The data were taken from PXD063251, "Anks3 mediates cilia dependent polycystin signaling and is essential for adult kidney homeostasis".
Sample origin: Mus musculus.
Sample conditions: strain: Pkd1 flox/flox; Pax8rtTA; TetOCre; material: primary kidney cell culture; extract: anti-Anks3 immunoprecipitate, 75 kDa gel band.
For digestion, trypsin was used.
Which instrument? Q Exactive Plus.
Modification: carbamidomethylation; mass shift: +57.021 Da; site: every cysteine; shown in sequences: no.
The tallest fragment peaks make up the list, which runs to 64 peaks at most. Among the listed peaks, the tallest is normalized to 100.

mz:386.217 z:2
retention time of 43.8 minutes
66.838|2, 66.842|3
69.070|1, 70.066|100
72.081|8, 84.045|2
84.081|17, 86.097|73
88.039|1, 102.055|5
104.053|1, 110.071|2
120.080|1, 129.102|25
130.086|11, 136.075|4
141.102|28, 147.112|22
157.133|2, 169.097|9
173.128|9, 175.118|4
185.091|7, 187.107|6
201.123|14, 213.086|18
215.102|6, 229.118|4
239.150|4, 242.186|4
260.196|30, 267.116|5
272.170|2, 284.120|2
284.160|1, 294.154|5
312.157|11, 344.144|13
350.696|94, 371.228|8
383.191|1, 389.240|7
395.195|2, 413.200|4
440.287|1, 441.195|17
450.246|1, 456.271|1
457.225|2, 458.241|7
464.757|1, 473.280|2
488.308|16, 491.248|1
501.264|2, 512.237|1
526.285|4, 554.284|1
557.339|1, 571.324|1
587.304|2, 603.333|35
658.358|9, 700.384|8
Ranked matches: {"APDVELK": "99%"}
Theoretical neutral mass: 770.4174 Da
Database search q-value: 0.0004
From protein: Deoxynucleoside triphosphate triphosphohydrolase SAMHD1 (Samhd1, Q60710)
Protein's organism: Mus musculus
Precursor neutral mass: 770.419 Da
Order not shown by the fragments: none
Matched peaks:
66.838|2 (?), 66.842|3 (?)
69.070|1 (?), 70.066|100 (imm(P))
72.081|8 (imm(V)), 84.045|2 (imm(E-H2O))
84.081|17 (imm(K-NH3)), 86.097|73 (imm(L/I))
88.039|1 (imm(D)), 102.055|5 (imm(E))
104.053|1 (?), 110.071|2 (?)
120.080|1 (?), 129.102|25 (y1-H2O)
130.086|11 (y1-NH3), 136.075|4 (?)
141.102|28 (a2), 147.112|22 (y1)
157.133|2 (?), 169.097|9 (b2)
173.128|9 (?), 175.118|4 (?)
185.091|7 (PD-CO internal), 187.107|6 (DV-CO internal)
201.123|14 (VE-CO internal), 213.086|18 (PD internal)
215.102|6 (DV internal), 229.118|4 (VE internal)
239.150|4 (?), 242.186|4 (y2-H2O)
260.196|30 (y2), 267.116|5 (?)
272.170|2 (?), 284.120|2 (b3)
284.160|1 (?), 294.154|5 (?)
312.157|11 (PDV internal), 344.144|13 (DVE internal)
350.696|94 (y6^2), 371.228|8 (y3-H2O)
383.191|1 (b4), 389.240|7 (y3)
395.195|2 (?), 413.200|4 (?)
440.287|1 (?), 441.195|17 (PDVE internal)
450.246|1 (?), 456.271|1 (?)
457.225|2 (DVEL internal), 458.241|7 (?)
464.757|1 (?), 473.280|2 (?)
488.308|16 (y4), 491.248|1 (?)
501.264|2 (?), 512.237|1 (b5)
526.285|4 (?), 554.284|1 (PDVEL internal)
557.339|1 (?), 571.324|1 (?)
587.304|2 (?), 603.333|35 (y5)
658.358|9 (?), 700.384|8 (y6)